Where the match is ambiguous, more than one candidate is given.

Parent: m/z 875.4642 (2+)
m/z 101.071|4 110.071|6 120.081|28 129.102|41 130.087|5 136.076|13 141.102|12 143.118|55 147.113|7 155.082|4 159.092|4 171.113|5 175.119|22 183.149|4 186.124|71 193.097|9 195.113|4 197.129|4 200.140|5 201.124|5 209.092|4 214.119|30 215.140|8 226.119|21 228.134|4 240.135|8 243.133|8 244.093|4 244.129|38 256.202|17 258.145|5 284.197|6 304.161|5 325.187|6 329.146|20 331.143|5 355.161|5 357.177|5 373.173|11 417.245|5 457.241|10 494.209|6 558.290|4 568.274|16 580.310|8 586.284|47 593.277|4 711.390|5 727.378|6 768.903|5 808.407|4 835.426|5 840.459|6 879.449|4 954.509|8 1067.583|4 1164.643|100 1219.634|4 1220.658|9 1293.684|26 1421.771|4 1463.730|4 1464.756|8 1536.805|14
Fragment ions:
120.081 → imm. F
136.076 → imm. Y
175.119 → y_1
186.124 → a_2
200.140 → int LN-CO
214.119 → b_2
215.140 → int IE-CO
228.134 → int LN
240.135 → int KE-H2O
243.133 → int IE
244.129 → int DK
258.145 → int KE
304.161 → y_2
325.187 → int PLN
329.146 → b_3
355.161 → int DKE-H2O
373.173 → int DKE
417.245 → y_3
457.241 → b_4
558.290 → a_5
568.274 → b_5-H2O
580.310 → y_4
586.284 → b_5
711.390 → y_11(2+)
727.378 → y_5
768.903 → y_12(2+)
840.459 → y_6
954.509 → y_7
1067.583 → y_8
1164.643 → y_9
1293.684 → y_10
1421.771 → y_11
1536.805 → y_12
Best match: (+57.02)-GVDKEPLNLFYIER
ID confidence: moderate
Neutral mass: 1748.914 Da

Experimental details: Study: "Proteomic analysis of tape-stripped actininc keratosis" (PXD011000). Organism(s): Homo sapiens. Experimental condition: material: skin stratum corneum (tape strip); clinical group: actinic keratosis lesion. Protease used: trypsin. Instrument: Q Exactive; fragmentation: HCD.